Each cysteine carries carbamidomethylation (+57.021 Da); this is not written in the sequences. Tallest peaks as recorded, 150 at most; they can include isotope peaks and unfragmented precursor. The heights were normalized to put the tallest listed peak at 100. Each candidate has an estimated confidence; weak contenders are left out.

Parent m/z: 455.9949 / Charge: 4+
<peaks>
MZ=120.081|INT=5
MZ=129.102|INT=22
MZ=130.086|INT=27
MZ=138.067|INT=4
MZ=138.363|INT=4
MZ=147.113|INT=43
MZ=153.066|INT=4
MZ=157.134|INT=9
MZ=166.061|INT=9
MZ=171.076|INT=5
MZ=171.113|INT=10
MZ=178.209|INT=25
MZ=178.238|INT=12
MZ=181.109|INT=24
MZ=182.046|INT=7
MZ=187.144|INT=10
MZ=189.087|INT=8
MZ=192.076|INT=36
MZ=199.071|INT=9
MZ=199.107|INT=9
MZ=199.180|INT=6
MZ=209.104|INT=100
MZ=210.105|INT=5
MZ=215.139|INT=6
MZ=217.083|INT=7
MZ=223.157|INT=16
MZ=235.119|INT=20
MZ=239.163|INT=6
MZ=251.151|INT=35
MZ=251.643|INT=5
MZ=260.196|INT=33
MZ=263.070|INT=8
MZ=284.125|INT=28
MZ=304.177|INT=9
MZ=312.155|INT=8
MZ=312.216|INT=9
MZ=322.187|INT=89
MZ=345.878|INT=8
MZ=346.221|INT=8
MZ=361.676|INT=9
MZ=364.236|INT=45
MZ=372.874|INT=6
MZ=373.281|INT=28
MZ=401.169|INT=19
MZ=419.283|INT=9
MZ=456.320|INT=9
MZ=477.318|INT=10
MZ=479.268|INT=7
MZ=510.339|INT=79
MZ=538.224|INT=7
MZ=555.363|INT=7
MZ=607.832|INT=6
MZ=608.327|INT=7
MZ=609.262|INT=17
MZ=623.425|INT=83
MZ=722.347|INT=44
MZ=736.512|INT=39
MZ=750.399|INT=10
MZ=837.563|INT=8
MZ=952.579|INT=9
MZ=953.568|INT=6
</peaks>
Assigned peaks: 129.102 = y1-H2O, 130.086 = y1-NH3, 147.113 = y1, 157.134 = a2, 171.076 = internal-TS-H2O, 171.113 = internal-PT-CO, 181.109 = internal-AH-CO, 187.144 = y3²⁺, 189.087 = internal-TS, 199.071 = internal-DT-H2O, 199.107 = internal-PT, 209.104 = internal-AH, 210.105 = internal-AH M+1, 215.139 = internal-TL, 217.083 = internal-DT, 223.157 = internal-IH-CO, 235.119 = internal-HP, 251.151 = internal-IH, 251.643 = b5-H2O²⁺, 260.196 = y2, 263.070 = internal-DM(ox), 304.177 = b3-H2O, 312.216 = y5²⁺, 322.187 = b3, 361.676 = b7²⁺, 364.236 = internal-LIH, 373.281 = y3, 401.169 = internal-PTSD, 419.283 = y7²⁺, 477.318 = internal-LIHL, 510.339 = y4, 607.832 = y10²⁺, 623.425 = y5, 722.347 = b7, 736.512 = y6, 750.399 = y13²⁺, 837.563 = y7, 952.579 = y8
Proposed peptide: LAHPTSDM(ox)DTLIHLLK
Confidence: 0.99
Other candidates: none close
Modified residues: oxidation on M8 | Monoisotopic mass: 1819.9502 Da | Matched intensity: 79% | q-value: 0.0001

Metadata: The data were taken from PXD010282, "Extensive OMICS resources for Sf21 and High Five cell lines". Species listed for the study: Spodoptera frugiperda and Trichoplusia ni. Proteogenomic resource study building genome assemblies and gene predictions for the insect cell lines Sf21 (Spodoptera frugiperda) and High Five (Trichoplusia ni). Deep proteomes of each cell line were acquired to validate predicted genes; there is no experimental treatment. Sample conditions: strain: High Five; material: cells; extract: tryptic peptides, high pH reversed-phase prefractionated; method: MaxQuant Andromeda peak list, HCD FTMS. Proteins were subjected to digestion with trypsin. Fragments with a clear isotope pattern were recalculated as singly charged ions.